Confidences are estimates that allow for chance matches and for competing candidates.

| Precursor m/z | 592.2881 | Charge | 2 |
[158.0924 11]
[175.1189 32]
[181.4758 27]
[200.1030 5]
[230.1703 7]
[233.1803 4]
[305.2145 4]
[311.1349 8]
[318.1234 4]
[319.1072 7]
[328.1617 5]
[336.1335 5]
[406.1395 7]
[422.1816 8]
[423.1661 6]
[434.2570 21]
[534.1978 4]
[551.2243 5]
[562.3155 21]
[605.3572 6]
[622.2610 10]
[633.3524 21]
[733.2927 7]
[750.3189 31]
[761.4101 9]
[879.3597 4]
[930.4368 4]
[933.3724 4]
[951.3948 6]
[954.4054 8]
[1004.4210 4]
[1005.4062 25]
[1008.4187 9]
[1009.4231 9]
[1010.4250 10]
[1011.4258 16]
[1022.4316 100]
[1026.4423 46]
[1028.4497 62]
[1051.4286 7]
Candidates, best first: unknown
Precursor neutral mass: 1182.562 Da

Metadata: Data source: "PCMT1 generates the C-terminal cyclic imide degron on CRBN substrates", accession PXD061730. Species in the dataset: Homo sapiens and Mus musculus. The peptides result from digestion with trypsin. MS2 spectra: HCD, acquired on Orbitrap Eclipse.